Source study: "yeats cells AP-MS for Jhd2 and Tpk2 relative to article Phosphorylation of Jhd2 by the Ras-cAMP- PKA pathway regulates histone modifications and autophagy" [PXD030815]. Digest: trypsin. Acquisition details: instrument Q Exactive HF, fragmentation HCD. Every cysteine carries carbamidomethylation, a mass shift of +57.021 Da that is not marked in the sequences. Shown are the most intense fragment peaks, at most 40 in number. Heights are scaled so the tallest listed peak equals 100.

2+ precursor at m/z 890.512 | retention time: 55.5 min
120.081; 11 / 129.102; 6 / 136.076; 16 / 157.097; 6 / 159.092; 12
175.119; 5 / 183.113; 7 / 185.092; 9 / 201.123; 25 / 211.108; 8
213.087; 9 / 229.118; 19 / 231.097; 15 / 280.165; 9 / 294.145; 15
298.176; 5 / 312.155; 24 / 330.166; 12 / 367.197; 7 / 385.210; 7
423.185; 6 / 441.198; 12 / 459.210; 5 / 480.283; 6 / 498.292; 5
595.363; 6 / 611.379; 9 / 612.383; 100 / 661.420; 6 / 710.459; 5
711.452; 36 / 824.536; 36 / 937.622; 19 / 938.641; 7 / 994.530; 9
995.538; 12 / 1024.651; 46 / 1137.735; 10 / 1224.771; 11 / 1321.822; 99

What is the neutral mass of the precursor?
Mass (neutral) 1779.009 Da, computed as (m/z − 1.00728) × 2.

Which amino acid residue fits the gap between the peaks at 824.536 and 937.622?
gap=113.086; residue=leucine or isoleucine (L/I); residue mass=113.084

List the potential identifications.
EVTEPSLSLLVPILNR (high)

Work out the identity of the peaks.
PS-CO internal at 157.097; y1 at 175.119; PS internal at 185.092; a2 at 201.123; b2-H2O at 211.108; TE-H2O internal at 213.087; b2 at 229.118; TE internal at 231.097; PSL-H2O internal at 280.165; PSL internal at 298.176; b3-H2O at 312.155; b3 at 330.166; PSLS internal at 385.210; b4-H2O at 441.198; b4 at 459.210; PSLSL internal at 498.292; y5-NH3 at 595.363; PSLSLL internal at 611.379; y5 at 612.383; y12++ at 661.420; y6 at 711.452; y7 at 824.536; y8 at 937.622; y9 at 1024.651; y10 at 1137.735; y11 at 1224.771; y12 at 1321.822

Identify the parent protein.
[NU+] prion formation protein 1 (NEW1, Q08972), residues 377 to 392.